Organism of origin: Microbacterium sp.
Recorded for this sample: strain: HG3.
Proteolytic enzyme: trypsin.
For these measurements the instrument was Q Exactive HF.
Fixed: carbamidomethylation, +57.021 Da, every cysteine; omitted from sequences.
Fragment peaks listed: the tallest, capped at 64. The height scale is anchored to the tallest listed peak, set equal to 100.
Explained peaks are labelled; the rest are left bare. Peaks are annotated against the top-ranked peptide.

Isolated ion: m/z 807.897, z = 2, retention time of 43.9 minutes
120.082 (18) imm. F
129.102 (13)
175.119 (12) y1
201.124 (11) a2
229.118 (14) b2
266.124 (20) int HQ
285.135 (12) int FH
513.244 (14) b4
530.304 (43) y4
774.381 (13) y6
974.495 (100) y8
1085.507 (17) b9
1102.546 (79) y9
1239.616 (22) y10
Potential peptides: {"EVFHQSLEDLQNR": "99%"}
Modifications: none; Elemental formula: C69H107N21O24; Monoisotopic mass: 1613.7798 Da; Explained intensity: 97%; Measured neutral mass: 1613.779 Da; Order taken from the database: E1-V2, S6-L7, E8-D9, L10-N12